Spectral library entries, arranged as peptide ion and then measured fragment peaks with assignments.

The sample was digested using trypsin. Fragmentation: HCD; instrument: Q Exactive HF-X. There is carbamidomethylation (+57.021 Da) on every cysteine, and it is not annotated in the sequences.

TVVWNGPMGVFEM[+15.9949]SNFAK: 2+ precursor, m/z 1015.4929
127.088	8	?
133.088	42	?
147.115	11	y1
159.094	41	imm. W
173.131	39	a2
177.115	10	?
201.126	100	b2
218.153	13	y2
258.164	14	internal VW-CO
284.106	10	?
286.159	25	internal VW
300.196	60	b3
301.134	15	internal WN
365.224	10	y3
400.205	12	internal VWN
458.284	8	a4
486.279	21	b4
566.302	13	y5
600.322	9	b5
640.319	9	b6-NH3
657.344	7	b6
687.324	12	y12++
713.337	12	y6
715.836	11	y13++
716.336	11	y13++ isotope
842.385	15	y7
857.388	12	y15-NH3++
865.900	8	y15++
866.398	9	y15++ isotope
925.452	14	y8-CH4SO
989.454	45	y8
1081.546	9	y10-CH4SO
1088.525	10	y9
1145.544	27	y10
1309.639	12	y12-CH4SO
1366.661	17	y13-CH4SO
1373.642	28	y12
1430.664	39	y13
1480.710	10	y14-CH4SO
1544.710	22	y14
Probability correct: 0.99